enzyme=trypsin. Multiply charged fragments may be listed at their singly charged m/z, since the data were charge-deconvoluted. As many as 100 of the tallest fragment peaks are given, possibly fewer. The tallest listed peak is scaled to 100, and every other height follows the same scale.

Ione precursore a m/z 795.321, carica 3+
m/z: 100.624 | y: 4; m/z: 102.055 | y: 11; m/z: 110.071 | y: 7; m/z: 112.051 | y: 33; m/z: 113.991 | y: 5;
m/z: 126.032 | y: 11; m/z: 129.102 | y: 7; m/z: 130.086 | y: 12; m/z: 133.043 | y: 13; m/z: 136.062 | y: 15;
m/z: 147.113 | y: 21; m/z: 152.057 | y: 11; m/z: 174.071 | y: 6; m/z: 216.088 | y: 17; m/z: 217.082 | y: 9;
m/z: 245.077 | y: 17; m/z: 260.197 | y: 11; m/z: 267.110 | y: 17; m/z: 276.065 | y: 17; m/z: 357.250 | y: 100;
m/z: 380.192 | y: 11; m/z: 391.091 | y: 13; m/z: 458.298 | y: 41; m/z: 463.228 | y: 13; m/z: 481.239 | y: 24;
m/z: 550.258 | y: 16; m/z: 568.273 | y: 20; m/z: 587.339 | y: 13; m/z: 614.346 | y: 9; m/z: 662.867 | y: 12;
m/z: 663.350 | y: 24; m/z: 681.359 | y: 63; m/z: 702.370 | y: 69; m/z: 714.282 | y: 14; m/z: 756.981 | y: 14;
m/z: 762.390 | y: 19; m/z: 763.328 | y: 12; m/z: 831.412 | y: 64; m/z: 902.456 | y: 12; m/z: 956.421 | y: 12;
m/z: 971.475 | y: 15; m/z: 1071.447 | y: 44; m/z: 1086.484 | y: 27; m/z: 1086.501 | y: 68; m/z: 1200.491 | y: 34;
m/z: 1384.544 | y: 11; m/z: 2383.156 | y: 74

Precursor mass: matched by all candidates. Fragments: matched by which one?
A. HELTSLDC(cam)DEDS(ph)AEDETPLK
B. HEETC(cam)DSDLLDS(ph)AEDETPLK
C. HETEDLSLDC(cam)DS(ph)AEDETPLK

Chosen: A (HELTSLDC(cam)DEDS(ph)AEDETPLK). Matches (b and y ions) = 16 for A, 11 for B and 10 for C.

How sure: high
Explained peaks:
| m/z | ion |
|---|---|
| 147.113 | y1 |
| 260.197 | y2 |
| 357.250 | y3 |
| 458.298 | y4 |
| 587.339 | y5 |
| 702.370 | y6 |
| 831.412 | y7 |
| 902.456 | y8 |
| 267.110 | b2 |
| 380.192 | b3 |
| 481.239 | b4 |
| 568.273 | b5 |
| 681.359 | b6 |
| 956.421 | b8 |
| 1071.447 | b9 |
| 1200.491 | b10 |
| 129.102 | y1-H2O |
| 130.086 | y1-NH3 |
| 971.475 | y9-H3PO4 |
| 1086.501 | y10-H3PO4 |
| 463.228 | b4-H2O |
| 550.258 | b5-H2O |
| 663.350 | b6-H2O |
| 1384.544 | b12-H3PO4 |
| 217.082 | int DE-CO |
| 245.077 | int DE |
| 276.065 | int DC(cam) |
| 391.091 | int DC(cam)D |
| 102.055 | immonium E |
| 110.071 | immonium H |
| 133.043 | immonium C(cam) |